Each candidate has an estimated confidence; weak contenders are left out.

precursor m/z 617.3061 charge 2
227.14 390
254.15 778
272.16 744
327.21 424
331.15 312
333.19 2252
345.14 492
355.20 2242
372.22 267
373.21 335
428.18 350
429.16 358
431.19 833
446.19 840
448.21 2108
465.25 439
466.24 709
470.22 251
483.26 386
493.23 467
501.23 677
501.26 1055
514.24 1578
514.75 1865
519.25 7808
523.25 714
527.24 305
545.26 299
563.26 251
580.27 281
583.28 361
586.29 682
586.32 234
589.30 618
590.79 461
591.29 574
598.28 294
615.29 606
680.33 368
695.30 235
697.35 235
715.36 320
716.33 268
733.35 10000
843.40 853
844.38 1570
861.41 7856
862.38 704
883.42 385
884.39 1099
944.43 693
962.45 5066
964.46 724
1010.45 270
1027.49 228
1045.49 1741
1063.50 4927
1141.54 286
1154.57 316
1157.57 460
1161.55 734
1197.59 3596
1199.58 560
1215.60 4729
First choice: GLTTQDVADGTR
Confidence in the match: high
Bonds covered: 7 of 11
Source protein: Helix-turn-helix DNA-binding protein RodZ (rodZ, A0A0H3C4V7)
Location: 49-60
Annotation: b3-H2O 254.15 | b3 272.16 | y3 333.19 | internal TQD 345.14 | b4-H2O 355.20 | b4 373.21 | y4-NH3 431.19 | internal TTQD 446.19 | y4 448.21 | b5-H2O 483.26 | b5 501.26 | y5 519.25 | y10-H2O^2+ 523.25 | b6-H2O 598.28 | b7-H2O 697.35 | b7 715.36 | y7-NH3 716.33 | y7 733.35 | y8-H2O 843.40 | y8-NH3 844.38 | y8 861.41 | b9-H2O 883.42 | b9-NH3 884.39 | y9-H2O 944.43 | y9 962.45 | y10-H2O 1045.49 | y10 1063.50

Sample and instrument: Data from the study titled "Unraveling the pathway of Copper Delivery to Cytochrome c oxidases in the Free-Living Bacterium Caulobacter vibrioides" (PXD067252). The biological source of the sample is Caulobacter vibrioides NA1000. Recorded for this sample: strain: NA1000; material: whole cells. Digestion of the proteins employed trypsin. Note that the instrument was timsTOF Pro.